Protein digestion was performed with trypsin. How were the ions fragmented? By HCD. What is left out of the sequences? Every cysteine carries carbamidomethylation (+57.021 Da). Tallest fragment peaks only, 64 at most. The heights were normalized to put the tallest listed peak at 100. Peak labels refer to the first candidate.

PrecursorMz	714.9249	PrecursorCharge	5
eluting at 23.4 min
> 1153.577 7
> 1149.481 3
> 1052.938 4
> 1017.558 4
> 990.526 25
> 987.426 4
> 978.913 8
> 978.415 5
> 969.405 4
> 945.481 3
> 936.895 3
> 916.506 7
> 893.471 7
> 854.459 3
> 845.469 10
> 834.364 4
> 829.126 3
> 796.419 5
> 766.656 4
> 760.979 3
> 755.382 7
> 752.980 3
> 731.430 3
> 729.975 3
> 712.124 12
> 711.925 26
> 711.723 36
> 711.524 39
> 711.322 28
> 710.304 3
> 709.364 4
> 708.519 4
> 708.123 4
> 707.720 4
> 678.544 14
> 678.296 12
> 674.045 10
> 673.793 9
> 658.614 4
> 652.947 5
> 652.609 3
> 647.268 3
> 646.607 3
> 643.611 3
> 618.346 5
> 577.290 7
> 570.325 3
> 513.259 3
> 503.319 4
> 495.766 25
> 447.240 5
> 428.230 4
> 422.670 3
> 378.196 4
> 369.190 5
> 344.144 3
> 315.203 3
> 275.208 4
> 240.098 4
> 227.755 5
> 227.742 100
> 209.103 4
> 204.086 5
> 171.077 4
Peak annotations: 275.21 y_2 +KK, 503.32 y_4 +DL, 618.35 y_5 +D, 731.43 y_6 +I, 845.47 y_7 +N, 916.51 y_8 +A, 1017.56 y_9 +T, 710.30 b_12²⁺, 936.90 b_17²⁺, 987.43 b_18²⁺ +T, 658.61 b_18³⁺, 1052.94 b_19²⁺ +M, 240.10 b_2-H2O, 422.67 b_7-H2O²⁺, 978.42 b_18-H2O²⁺, 978.91 b_18-NH3²⁺, 711.32 precursor-H2O⁵⁺, 711.52 precursor-NH3⁵⁺, 344.14 int. DLD, 711.72 precursor-NH3⁵⁺ isotope, 711.93 precursor-NH3⁵⁺ 2nd isotope, 712.12 precursor-NH3⁵⁺ 3rd isotope
Likeliest peptide: EQHQHSDLDSNQTHSAGTMTSSSSTANIDDLKK, probability 90%
PTMs: none
Formula: C142H228N46O60S
Theoretical neutral mass: 3569.5925 Da
Error: -1.2 ppm
Backbone bonds with an ion: 11 of 32
Residues whose order the peaks leave open: E1-Q12, T13-G17, T20-S24, D30-L31
Apparently also in the isolation window: HAPPPPSAVNGQPPPEPSAPAK (3+, m/z 715.04): 209.10 b_2, 315.20 y_3, 570.33 y_6, 755.38 b_8, 796.42 y_8, 893.47 y_9, 990.53 y_10, 1153.58 b_12